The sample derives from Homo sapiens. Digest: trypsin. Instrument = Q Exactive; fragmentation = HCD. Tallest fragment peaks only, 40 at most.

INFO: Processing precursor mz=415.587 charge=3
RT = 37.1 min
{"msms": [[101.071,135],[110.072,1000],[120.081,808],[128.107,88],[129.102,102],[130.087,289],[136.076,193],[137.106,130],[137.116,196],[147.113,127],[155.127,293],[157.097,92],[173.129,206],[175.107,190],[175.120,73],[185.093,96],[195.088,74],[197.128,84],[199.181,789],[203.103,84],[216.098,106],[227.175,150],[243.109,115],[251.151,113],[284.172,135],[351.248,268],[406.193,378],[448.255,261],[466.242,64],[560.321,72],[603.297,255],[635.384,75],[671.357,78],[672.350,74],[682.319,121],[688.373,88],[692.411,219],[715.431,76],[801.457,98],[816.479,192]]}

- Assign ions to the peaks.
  [(155.127, "y1+ +K[Label:13C(6)15N(2)]"), (351.248, "y3+ +PV"), (715.431, "y6+ +NLH"), (816.479, "y7+ +T"), (227.175, "b2+ +II"), (137.116, "y1-H2O+"), (199.181, "a2+"), (466.242, "TNLH internal"), (110.072, "imm. H")]

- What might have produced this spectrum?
  IITTTNLHPVK[Label:13C(6)15N(2)]
Probability correct: 0.99
Lower-ranked matches: nothing close

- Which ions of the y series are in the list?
  y1, y3, y6 and y7.

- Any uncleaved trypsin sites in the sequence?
  It has none.

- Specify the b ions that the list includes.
  b2.

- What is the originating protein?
  Ankyrin repeat and MYND domain-containing protein 2 (ANKMY2, Q8IV38), residues 167 to 177.